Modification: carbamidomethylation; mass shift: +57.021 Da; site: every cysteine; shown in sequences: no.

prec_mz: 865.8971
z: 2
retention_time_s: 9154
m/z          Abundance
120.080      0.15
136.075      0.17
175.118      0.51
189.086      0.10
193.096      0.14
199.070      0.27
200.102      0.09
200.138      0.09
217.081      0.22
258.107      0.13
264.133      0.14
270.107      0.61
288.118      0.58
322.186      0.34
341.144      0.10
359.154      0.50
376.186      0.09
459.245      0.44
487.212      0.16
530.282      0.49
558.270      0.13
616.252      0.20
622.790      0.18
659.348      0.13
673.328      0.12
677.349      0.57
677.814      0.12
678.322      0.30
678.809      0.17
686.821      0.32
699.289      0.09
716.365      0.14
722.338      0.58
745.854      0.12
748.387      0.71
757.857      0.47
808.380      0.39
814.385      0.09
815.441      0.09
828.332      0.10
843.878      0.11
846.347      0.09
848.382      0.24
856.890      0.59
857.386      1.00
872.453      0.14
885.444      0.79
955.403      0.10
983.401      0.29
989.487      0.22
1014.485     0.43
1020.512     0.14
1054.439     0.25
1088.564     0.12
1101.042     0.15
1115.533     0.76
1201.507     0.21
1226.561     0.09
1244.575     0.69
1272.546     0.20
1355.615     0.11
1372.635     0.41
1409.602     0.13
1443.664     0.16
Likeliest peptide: DTAAQETEHAFAHFR
Probability correct: 99%
Elemental formula: C75H107N23O25
Theoretical neutral mass: 1729.7808 Da
Mass error: -0.7 ppm
Intensity explained: 84%
Observed mass: 1729.780 Da
Peak annotations: 120.080 = imm(F), 175.118 = y1, 189.086 = a2, 199.070 = b2-H2O, 200.102 = internal-AQ, 217.081 = b2, 258.107 = internal-QE, 270.107 = b3-H2O, 288.118 = b3, 322.186 = y2, 341.144 = b4-H2O, 359.154 = b4, 459.245 = y3, 487.212 = b5, 530.282 = y4, 558.270 = y9++, 616.252 = b6, 622.790 = y10++, 677.349 = y5, 677.814 = y11-H2O++, 686.821 = y11++, 699.289 = b7-H2O, 722.338 = y12++, 748.387 = y6, 757.857 = y13++, 808.380 = y14++, 828.332 = b8-H2O, 846.347 = b8, 856.890 = p-H2O++, 857.386 = p-NH3++, 885.444 = y7, 955.403 = a9, 983.401 = b9, 1014.485 = y8, 1054.439 = b10, 1115.533 = y9, 1201.507 = b11, 1226.561 = y10-H2O, 1244.575 = y10, 1272.546 = b12, 1355.615 = y11-NH3, 1372.635 = y11, 1409.602 = b13, 1443.664 = y12

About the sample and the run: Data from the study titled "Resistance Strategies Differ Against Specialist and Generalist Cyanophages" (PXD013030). Sample details: organism: Synechococcus; treatment: cyanophage infection. The proteins were cleaved with trypsin. Acquired on Q Exactive with HCD.